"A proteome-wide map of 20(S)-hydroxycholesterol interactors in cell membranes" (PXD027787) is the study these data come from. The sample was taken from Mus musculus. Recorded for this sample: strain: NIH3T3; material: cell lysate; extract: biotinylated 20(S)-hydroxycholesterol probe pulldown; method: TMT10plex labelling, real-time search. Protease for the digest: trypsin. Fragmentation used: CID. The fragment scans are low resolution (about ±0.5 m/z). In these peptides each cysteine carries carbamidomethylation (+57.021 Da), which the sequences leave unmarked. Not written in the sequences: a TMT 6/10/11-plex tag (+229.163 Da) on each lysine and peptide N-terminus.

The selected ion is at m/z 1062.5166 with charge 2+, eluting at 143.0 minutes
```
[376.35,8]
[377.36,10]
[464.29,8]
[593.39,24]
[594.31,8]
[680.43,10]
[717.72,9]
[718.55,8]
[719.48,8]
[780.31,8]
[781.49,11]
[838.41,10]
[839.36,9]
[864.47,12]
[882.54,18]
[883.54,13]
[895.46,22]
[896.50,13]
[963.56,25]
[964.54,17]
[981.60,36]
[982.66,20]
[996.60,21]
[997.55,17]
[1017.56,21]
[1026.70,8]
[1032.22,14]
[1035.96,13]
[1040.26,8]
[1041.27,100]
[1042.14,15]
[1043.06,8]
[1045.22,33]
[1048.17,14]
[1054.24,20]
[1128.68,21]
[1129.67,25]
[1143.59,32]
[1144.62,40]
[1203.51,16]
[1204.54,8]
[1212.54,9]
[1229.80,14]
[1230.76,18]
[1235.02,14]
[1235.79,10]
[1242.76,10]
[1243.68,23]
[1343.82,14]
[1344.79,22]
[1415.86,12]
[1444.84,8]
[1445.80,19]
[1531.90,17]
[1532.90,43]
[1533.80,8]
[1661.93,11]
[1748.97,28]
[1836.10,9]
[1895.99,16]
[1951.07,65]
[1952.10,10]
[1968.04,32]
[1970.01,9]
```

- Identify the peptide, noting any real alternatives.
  {"FSESTTVFTGQCFIDR": 0.99}

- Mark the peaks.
  838.41 = y6, 895.46 = y7, 996.60 = y8, 1143.59 = y9, 1242.76 = y10, 1343.82 = y11, 1444.84 = y12, 1531.90 = y13, 377.36 = b1, 464.29 = b2, 593.39 = b3, 680.43 = b4, 781.49 = b5, 882.54 = b6, 981.60 = b7, 1128.68 = b8, 1229.80 = b9, 864.47 = b6-18, 963.56 = b7-18, 594.31 = b3 M+1, 896.50 = y7 M+1, 964.54 = b7-18 M+1, 982.66 = b7 M+1, 997.55 = y8 M+1